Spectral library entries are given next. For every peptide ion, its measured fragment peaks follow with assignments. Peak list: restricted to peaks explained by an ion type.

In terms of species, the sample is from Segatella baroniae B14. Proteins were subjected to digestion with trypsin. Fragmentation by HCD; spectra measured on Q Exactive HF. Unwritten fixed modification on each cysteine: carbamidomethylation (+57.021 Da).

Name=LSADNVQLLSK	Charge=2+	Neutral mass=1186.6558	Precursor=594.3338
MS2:
84.045   39 <imm(Q-NH3)>
84.081   101 <imm(K-NH3)>
86.097   886 <imm(L/I)>
129.102   188 <y1-H2O>
130.086   88 <y1-NH3>
131.081   77 <int. SA-CO>
147.113   184 <y1>
159.076   84 <int. SA>
173.128   467 <a2>
183.113   314 <b2-H2O>
187.071   37 <int. AD>
201.123   999 <b2>
216.134   49 <y2-H2O>
230.078   37 <int. DN>
234.144   285 <y2>
254.150   100 <b3-H2O>
274.103   51 <int. SAD>
301.114   44 <int. ADN>
347.228   163 <y3>
400.180   41 <int. ADNV>
455.261   39 <int. NVQL>
457.204   38 <int. DNVQ>
460.312   177 <y4>
484.200   46 <b5-NH3>
571.349   94 <y5-NH3>
583.271   378 <b6-NH3>
588.371   238 <y5>
687.439   128 <y6>
711.333   51 <b7-NH3>
728.357   43 <b7>
801.483   160 <y7>
916.509   216 <y8>
987.546   317 <y9>
1056.567   39 <y10-H2O>
1074.578   275 <y10>
$$$$
Match confidence: 0.99

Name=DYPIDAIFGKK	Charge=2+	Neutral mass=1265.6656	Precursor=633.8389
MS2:
120.081   134 <imm(F)>
129.102   203 <y1-H2O>
130.087   70 <y1-NH3>
136.076   213 <imm(Y)>
147.113   136 <y1>
183.149   421 <int. PI-CO>
186.123   46 <int. GK>
211.144   140 <int. PI>
251.102   804 <a2>
275.206   28 <y2>
279.097   107 <b2>
300.157   44 <int. IDA>
326.170   126 <int. PID>
332.228   68 <y3>
333.190   40 <int. FGK>
376.149   36 <b3>
389.217   29 <int. AIFG>
397.207   120 <int. PIDA>
446.269   27 <y8 2+>
479.298   150 <y4>
485.785   32 <y9-H2O 2+>
494.795   999 <y9 2+>
576.327   34 <y10 2+>
592.382   70 <y5>
657.356   32 <int. PIDAIF>
663.423   134 <y6>
760.430   30 <y7-H2O>
778.446   611 <y7>
891.530   251 <y8>
988.582   514 <y9>
$$$$
Match confidence: 0.99

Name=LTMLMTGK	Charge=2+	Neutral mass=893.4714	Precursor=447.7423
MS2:
74.061   46 <imm(T)>
84.081   86 <imm(K-NH3)>
86.097   999 <imm(L/I)>
104.053   145 <imm(M)>
129.102   117 <y1-H2O>
130.086   52 <y1-NH3>
147.112   101 <y1>
186.124   20 <y2-H2O>
187.144   309 <a2>
197.128   59 <b2-H2O>
204.134   98 <y2>
205.100   34 <int. TM-CO>
215.139   158 <b2>
217.136   54 <int. ML-CO>
233.095   57 <int. TM>
245.131   77 <int. ML>
305.182   231 <y3>
328.169   43 <b3-H2O>
346.178   60 <b3>
376.171   26 <int. MLM>
391.199   53 <y7 2+>
418.212   32 <y4-H2O>
436.221   157 <y4>
477.222   26 <int. TMLM>
549.306   159 <y5>
680.346   212 <y6>
781.394   112 <y7>
$$$$
Match confidence: 0.99

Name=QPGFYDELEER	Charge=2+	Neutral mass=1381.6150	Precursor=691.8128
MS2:
101.071   19 <a1>
120.081   358 <imm(F)>
136.075   126 <imm(Y)>
155.081   23 <int. PG>
158.092   26 <y1-NH3>
175.119   164 <y1>
177.102   521 <int. GF-CO>
205.097   28 <int. GF>
208.108   297 <b2-H2O>
209.091   146 <b2-NH3>
226.118   17 <b2>
283.141   30 <b3>
287.133   25 <y2-NH3>
304.161   262 <y2>
408.137   22 <int. YDE>
412.197   22 <b4-H2O>
413.180   157 <b4-NH3>
433.203   95 <y3>
546.289   162 <y4>
576.245   30 <b5-NH3>
627.785   40 <y10 2+>
657.319   51 <y5-H2O>
675.330   290 <y5>
682.808   999 <precursor-H2O 2+>
772.349   25 <y6-H2O>
790.356   526 <y6>
819.330   31 <b7-H2O>
932.414   25 <b8-H2O>
935.409   41 <y7-H2O>
953.419   519 <y7>
1061.458   76 <b9-H2O>
1100.487   49 <y8>
1157.508   320 <y9>
1190.499   20 <b10-H2O>
1254.569   17 <y10>
$$$$
Match confidence: 0.99